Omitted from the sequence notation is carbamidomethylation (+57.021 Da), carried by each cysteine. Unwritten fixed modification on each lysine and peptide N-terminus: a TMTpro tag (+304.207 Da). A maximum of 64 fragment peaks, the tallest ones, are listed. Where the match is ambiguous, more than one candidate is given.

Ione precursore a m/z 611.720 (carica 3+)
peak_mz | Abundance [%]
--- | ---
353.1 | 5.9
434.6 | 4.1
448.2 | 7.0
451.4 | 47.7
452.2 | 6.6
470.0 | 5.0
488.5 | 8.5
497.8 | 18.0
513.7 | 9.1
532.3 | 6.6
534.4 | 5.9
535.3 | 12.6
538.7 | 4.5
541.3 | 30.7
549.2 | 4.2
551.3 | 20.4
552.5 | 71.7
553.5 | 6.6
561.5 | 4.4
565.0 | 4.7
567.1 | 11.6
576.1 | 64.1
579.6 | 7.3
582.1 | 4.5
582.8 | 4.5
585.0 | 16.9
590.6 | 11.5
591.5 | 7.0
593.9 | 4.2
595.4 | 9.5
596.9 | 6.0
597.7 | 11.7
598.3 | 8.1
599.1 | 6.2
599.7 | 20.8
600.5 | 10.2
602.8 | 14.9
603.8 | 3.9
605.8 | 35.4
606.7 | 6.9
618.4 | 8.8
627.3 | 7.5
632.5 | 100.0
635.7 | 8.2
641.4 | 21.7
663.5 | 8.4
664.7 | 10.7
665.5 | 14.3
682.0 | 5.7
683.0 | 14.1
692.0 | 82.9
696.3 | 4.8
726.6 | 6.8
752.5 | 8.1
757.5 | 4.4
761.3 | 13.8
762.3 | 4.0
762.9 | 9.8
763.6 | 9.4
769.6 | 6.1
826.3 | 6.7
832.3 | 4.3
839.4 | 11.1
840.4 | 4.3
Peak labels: 632.5 is b9-H2O++; 692.0 is b10++; 552.5 is y2+; 576.1 is b8-H2O++; 451.4 is y1+; 605.8 is precursor-H2O+++; 541.3 is b2+ or b7++; 641.4 is a3+ or b9++; 497.8 is b6++; 585.0 is b8++; 665.5 is y3+; 683.0 is b10-H2O++; 535.3 is y2-NH3+; 839.4 is y5+; 752.5 is y4+; 553.5 is y2+ iso1; 470.0 is y6++; 840.4 is y5+ iso1
Proposed sequence: VHQLLVSSLTK [very high]
PTMs: only the fixed ones; Share of listed intensity explained: 61%; Backbone bonds with an ion: 6 of 10; From protein: HEAT repeat-containing protein 5A (HEATR5A, Q86XA9); Protein positions: 1360-1370; Protein's organism: Homo sapiens; Residues the ladder does not order: V1-L5

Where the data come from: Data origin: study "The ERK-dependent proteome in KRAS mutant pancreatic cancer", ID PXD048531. The sample comes from Homo sapiens. Recorded for this sample: material: cultured cells; health: pancreatic ductal adenocarcinoma (KRAS mutant); extract: total peptides (global proteome); multiplexed conditions: SCH772984 1 uM vs vehicle (DMSO), 1 h and 24 h; fraction: 15. Cleavage enzyme: trypsin. Setup: Orbitrap Fusion Lumos, CID. Expect fragment mass errors of up to 0.5 m/z.